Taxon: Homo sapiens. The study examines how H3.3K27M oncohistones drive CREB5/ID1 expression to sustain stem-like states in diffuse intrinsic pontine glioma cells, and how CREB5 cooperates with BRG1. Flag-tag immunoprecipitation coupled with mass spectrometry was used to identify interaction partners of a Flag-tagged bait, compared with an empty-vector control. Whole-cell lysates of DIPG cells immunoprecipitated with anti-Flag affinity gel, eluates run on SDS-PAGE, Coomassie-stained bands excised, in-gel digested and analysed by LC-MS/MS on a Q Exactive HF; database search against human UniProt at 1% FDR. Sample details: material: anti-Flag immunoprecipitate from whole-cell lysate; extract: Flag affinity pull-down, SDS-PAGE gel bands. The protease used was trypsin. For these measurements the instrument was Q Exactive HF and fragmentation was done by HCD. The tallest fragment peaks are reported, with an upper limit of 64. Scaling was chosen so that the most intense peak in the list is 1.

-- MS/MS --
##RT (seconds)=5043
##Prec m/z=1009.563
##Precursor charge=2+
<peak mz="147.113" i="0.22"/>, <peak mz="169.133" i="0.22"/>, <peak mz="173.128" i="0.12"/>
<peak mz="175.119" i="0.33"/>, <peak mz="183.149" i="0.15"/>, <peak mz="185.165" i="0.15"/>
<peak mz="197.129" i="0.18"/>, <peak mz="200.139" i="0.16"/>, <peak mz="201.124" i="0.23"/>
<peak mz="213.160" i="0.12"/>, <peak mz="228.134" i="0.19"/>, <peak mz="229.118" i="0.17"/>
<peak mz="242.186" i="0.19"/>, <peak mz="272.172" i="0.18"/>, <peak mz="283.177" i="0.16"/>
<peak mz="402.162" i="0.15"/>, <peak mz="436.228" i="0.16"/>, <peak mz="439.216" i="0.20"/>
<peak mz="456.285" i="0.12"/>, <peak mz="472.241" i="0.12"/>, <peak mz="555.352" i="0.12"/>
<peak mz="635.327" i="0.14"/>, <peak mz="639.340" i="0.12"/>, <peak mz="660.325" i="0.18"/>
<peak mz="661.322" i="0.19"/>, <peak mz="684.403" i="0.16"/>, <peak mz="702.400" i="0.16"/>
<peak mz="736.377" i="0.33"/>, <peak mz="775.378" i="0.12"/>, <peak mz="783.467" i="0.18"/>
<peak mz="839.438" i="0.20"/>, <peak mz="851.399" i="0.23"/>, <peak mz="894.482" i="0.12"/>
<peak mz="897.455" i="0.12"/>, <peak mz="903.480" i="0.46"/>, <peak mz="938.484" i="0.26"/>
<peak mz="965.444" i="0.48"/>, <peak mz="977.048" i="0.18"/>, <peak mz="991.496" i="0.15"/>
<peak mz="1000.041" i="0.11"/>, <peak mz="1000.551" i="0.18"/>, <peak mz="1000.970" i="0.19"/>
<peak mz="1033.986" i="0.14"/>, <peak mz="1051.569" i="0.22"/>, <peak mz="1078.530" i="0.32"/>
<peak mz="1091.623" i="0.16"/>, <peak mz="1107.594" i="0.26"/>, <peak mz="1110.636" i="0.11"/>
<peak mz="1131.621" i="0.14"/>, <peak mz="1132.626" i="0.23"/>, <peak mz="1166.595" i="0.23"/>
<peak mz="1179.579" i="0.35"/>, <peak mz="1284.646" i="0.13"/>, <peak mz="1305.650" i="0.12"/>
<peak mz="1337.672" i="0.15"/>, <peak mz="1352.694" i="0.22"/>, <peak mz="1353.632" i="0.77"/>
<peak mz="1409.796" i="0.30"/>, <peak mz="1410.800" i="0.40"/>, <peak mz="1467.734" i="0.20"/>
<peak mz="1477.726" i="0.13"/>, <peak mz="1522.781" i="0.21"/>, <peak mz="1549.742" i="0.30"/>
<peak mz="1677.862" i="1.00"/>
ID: VLKPLDSVDLGLETVYEK [secure]
Mods: none
Elemental formula: C92H152N20O30
Monoisotopic mass: 2017.0983 Da
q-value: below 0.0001
Source protein: Mitochondrial ubiquitin ligase activator of NFKB 1 (MUL1, Q969V5)
Position in protein: 141-158
Protein's organism: Homo sapiens
Measured neutral mass: 2017.111 Da
Residues the ladder does not order: V1-L2, P4-L5, S7-V8, G11-E13, T14-V15, Y16-E17
Annotated peaks:
y1 147.113
a2 185.165
b2 213.160
y3 439.216
y5 639.340
y15++ 839.438
y16-H2O++ 894.482
y16++ 903.480
y8 938.484
precursor-H2O++ 1000.551
y9 1051.569
y10 1166.595
y12 1352.694
y13 1467.734
y15 1677.862